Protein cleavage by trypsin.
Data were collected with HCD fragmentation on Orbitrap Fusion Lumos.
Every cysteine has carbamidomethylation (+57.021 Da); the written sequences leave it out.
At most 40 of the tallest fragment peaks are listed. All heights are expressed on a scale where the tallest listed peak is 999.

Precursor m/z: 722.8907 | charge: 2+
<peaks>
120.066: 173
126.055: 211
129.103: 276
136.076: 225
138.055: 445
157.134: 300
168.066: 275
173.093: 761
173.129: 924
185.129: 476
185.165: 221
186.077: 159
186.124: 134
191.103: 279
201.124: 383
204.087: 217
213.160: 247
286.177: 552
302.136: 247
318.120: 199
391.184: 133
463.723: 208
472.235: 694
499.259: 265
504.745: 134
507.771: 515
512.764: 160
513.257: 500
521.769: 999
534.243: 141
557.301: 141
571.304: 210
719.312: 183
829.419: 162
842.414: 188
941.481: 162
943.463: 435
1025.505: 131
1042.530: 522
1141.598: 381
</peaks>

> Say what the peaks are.
120.066 y1 +T, 191.103 y2 +A, 201.124 b2 +SL, 829.419 b8, 943.463 b9 +N, 472.235 b9^2+, 1042.530 b10 +V, 521.769 b10^2+, 1141.598 b11 +V, 571.304 b11^2+, 173.093 y2-H2O, 286.177 y3-H2O, 463.723 b9-NH3^2+, 1025.505 b10-NH3, 512.764 b10-H2O^2+, 513.257 b10-NH3^2+, 173.129 a2, 157.134 int. LA-CO, 185.129 int. LA, 185.165 int. VL-CO, 213.160 int. VL

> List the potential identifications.
#1 SLGSNNKQNVVLAT, 98%

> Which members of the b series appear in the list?
b2, b8, b9, b10 and b11.

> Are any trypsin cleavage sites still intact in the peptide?
The enzyme failed to cut after K7, giving a count of 1.

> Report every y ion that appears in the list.
y1 and y2.

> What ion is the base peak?
m/z 521.769, ion b10^2+, the first 10 residues (SLGSNNKQNV), charge 2+.